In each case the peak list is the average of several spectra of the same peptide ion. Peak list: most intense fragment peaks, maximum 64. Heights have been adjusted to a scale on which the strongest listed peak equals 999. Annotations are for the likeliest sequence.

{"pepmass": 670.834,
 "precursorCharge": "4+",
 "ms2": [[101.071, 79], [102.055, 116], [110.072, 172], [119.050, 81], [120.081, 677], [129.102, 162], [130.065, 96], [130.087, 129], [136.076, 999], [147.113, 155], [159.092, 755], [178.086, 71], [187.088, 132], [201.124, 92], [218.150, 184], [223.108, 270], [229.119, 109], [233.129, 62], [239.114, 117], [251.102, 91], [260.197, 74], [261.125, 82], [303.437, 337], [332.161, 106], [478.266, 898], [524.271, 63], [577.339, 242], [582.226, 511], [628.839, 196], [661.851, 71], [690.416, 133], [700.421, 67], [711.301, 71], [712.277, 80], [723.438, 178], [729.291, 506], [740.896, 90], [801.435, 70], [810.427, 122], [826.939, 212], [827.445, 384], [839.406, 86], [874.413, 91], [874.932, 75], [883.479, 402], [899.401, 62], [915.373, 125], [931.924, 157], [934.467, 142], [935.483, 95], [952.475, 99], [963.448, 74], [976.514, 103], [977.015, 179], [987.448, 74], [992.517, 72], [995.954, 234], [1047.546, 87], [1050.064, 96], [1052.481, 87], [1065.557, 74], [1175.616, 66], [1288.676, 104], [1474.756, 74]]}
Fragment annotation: 147.113 -> y1 +K, 218.150 -> y2 +A, 478.266 -> y4 +PY, 577.339 -> y5 +V, 690.416 -> y6 +L, 826.939 -> y14 2+, 883.479 -> y15 2+ +L, 976.514 -> y16 2+ +W, 1050.064 -> y17 2+ +F, 239.114 -> b2 +HT, 582.226 -> b5 +DNN, 729.291 -> b6 +F, 915.373 -> b7 +W, 874.413 -> b14 2+, 931.924 -> b15 2+ +D, 995.954 -> b16 2+ +Q, 1052.481 -> b17 2+ +L, 129.102 -> y1-H2O, 130.087 -> y1-NH3, 201.124 -> y2-NH3, 712.277 -> b6-NH3, 987.448 -> b16-NH3 2+, 223.108 -> internal SY-CO, 233.129 -> internal PY-CO, 251.102 -> internal SY, 261.125 -> internal PY, 332.161 -> internal PYA, 101.071 -> Imm-Q, 102.055 -> Imm-E, 110.072 -> Imm-H, 120.081 -> Imm-F, 136.076 -> Imm-Y, 159.092 -> Imm-W, 827.445 -> y14 2+ isotope, 977.015 -> y16 2+ isotope
Hits:
#1 HTDNNFWLSYRELADQLVPYAK [almost certain]
Intensity explained: 75%; Bond coverage: 12 of 21; Order taken from the database: H1-T2, D3-N5, S9-A14, P19-Y20

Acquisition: Species: Escherichia coli. For these spectra the fragmentation method was HCD.